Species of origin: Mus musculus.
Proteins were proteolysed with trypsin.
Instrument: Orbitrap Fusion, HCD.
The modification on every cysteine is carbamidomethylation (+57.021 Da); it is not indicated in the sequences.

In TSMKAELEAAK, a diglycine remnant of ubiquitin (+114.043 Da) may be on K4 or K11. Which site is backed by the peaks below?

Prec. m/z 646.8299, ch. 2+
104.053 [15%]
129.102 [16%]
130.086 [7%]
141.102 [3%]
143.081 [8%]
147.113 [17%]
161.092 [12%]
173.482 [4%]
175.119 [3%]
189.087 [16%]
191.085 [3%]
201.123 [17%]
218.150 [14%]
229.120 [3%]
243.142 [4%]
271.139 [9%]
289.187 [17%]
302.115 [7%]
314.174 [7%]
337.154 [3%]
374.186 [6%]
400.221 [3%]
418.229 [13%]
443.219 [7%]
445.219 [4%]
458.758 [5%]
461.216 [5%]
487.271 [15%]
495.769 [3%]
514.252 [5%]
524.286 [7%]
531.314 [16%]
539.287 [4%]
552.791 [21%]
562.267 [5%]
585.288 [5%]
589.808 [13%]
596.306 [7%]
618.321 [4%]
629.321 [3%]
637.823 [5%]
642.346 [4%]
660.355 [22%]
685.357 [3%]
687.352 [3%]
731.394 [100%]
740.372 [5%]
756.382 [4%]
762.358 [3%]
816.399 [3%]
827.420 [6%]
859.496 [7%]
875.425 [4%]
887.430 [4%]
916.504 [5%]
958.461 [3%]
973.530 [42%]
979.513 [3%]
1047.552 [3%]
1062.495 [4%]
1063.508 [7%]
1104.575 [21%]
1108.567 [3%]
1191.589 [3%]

The site is K4: TSMK[+114.0429]AELEAAK. Modification at K4 explains y1 at 147.113, y6 at 660.355 and y7 at 731.394; modification at K11 does not.

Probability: 0.99
Fragment matches: {"104.053": "imm. M", "129.102": "y1-H2O", "130.086": "y1-NH3", "143.081": "internal-AA", "147.113": "y1", "161.092": "a2", "189.087": "b2", "201.123": "y2-NH3", "218.150": "y2", "289.187": "y3", "302.115": "b3-H2O", "314.174": "internal-AEL", "374.186": "internal-MK[+114.0429]", "400.221": "y4-H2O", "418.229": "y4", "445.219": "internal-MK[+114.0429]A", "461.216": "internal-SMK[+114.0429]", "487.271": "y8^2", "531.314": "y5", "552.791": "y9^2", "562.267": "b4", "596.306": "y10^2", "637.823": "prec-H2O^2", "642.346": "y6-H2O", "660.355": "y6", "731.394": "y7", "875.425": "b7", "973.530": "y8", "1104.575": "y9"}